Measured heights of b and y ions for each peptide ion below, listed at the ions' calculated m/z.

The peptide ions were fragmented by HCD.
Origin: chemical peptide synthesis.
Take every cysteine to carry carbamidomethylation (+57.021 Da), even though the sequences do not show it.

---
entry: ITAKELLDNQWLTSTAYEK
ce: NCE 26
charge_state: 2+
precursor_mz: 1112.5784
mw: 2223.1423
ions:
  - [884.509, 100, "b8+"]
  - [1340.648, 98, "y11+"]
  - [769.482, 97, "b7+"]
  - [799.383, 96, "y7+"]
  - [656.398, 91, "b6+"]
  - [1455.675, 84, "y12+"]
  - [912.467, 80, "y8+"]
  - [1098.547, 75, "y9+"]
  - [439.219, 59, "y3+"]
  - [543.314, 57, "b5+"]
  - [698.336, 55, "y6+"]
  - [1005.513, 52, "y17++"]
  - [969.994, 48, "y16++"]
  - [1425.774, 41, "b12+"]
  - [510.256, 39, "y4+"]
  - [1568.759, 38, "y13+"]
  - [1126.610, 37, "b10+"]
  - [611.304, 32, "y5+"]
  - [1226.605, 31, "y10+"]
  - [414.271, 30, "b4+"]
  - [276.155, 29, "y2+"]
  - [1039.526, 27, "b18++"]
  - [1312.690, 26, "b11+"]
  - [1056.036, 24, "y18++"]
  - [1681.843, 20, "y14+"]
  - [998.552, 18, "b9+"]
  - [1526.821, 18, "b13+"]
  - [1810.886, 16, "y15+"]
  - [975.004, 15, "b17++"]
  - [147.113, 9, "y1+"]
  - [1613.853, 6, "b14+"]
  - [215.139, 4, "b2+"]

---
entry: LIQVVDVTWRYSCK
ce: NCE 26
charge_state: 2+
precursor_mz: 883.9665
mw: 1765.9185
ions:
  - [770.882, 100, "y12++"]
  - [355.234, 96, "b3+"]
  - [1214.562, 71, "y9+"]
  - [1313.631, 54, "y10+"]
  - [1000.467, 44, "y7+"]
  - [454.302, 36, "b4+"]
  - [1099.535, 32, "y8+"]
  - [1412.699, 26, "y11+"]
  - [553.371, 21, "b5+"]
  - [668.398, 21, "b6+"]
  - [227.175, 12, "b2+"]
  - [713.340, 12, "y5+"]
  - [827.424, 12, "y13++"]
  - [307.143, 11, "y2+"]
  - [394.175, 10, "y3+"]
  - [706.853, 10, "y11++"]
  - [899.419, 9, "y6+"]
  - [1460.790, 7, "b12+"]

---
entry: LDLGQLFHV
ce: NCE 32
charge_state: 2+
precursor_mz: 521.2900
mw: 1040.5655
ions:
  - [700.378, 100, "y6+"]
  - [255.145, 89, "y2+"]
  - [229.118, 81, "b2+"]
  - [813.462, 71, "y7+"]
  - [928.489, 61, "y8+"]
  - [402.214, 36, "y3+"]
  - [515.298, 27, "y4+"]
  - [643.356, 10, "y5+"]
  - [527.282, 7, "b5+"]
  - [407.235, 6, "y7++"]
  - [342.202, 5, "b3+"]

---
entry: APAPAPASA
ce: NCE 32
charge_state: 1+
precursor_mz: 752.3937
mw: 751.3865
ions:
  - [345.177, 100, "y4+"]
  - [513.267, 58, "y6+"]
  - [408.224, 46, "b5+"]
  - [337.187, 41, "b4+"]
  - [169.097, 40, "b2+"]
  - [240.134, 30, "b3+"]
  - [416.214, 10, "y5+"]
  - [576.314, 9, "b7+"]
  - [681.357, 8, "y8+"]
  - [584.304, 7, "y7+"]
  - [177.087, 6, "y2+"]

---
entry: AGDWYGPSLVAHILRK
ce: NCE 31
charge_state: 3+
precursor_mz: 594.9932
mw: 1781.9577
ions:
  - [595.872, 100, "y11++"]
  - [677.404, 72, "y12++"]
  - [567.361, 33, "y10++"]
  - [737.478, 23, "y6+"]
  - [836.547, 16, "y7+"]
  - [244.093, 14, "b3+"]
  - [666.441, 14, "y5+"]
  - [770.443, 12, "y13++"]
  - [430.172, 8, "b4+"]
  - [529.382, 7, "y4+"]
  - [129.066, 6, "b2+"]
  - [416.298, 6, "y3+"]
  - [856.468, 5, "y15++"]
  - [949.631, 5, "y8+"]
  - [1036.663, 5, "y9+"]
  - [593.235, 4, "b5+"]
  - [827.957, 4, "y14++"]
  - [1190.737, 4, "y11+"]
  - [303.214, 3, "y2+"]
  - [418.777, 3, "y7++"]
  - [475.319, 3, "y8++"]
  - [1133.715, 3, "y10+"]
  - [369.243, 2, "y6++"]
  - [518.835, 2, "y9++"]

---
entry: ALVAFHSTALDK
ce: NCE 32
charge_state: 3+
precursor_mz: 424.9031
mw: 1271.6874
ions:
  - [386.203, 100, "y7++"]
  - [634.341, 87, "y6+"]
  - [185.128, 59, "b2+"]
  - [262.140, 55, "y2+"]
  - [771.400, 54, "y7+"]
  - [495.256, 44, "y9++"]
  - [147.113, 43, "y1+"]
  - [459.738, 42, "y8++"]
  - [544.790, 33, "y10++"]
  - [547.309, 23, "y5+"]
  - [918.468, 20, "y8+"]
  - [375.224, 14, "y3+"]
  - [446.261, 12, "y4+"]
  - [989.505, 11, "y9+"]
  - [284.197, 7, "b3+"]
  - [827.441, 4, "b8+"]
  - [601.332, 2, "y11++"]

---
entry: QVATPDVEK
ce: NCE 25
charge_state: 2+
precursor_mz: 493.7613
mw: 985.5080
ions:
  - [587.304, 100, "y5+"]
  - [759.388, 64, "y7+"]
  - [688.351, 22, "y6+"]
  - [228.134, 14, "b2+"]
  - [344.679, 10, "y6++"]
  - [375.224, 9, "y3+"]
  - [147.113, 8, "y1+"]
  - [294.155, 8, "y5++"]
  - [276.155, 4, "y2+"]
  - [858.457, 2, "y8+"]
  - [299.171, 1, "b3+"]
  - [380.198, 1, "y7++"]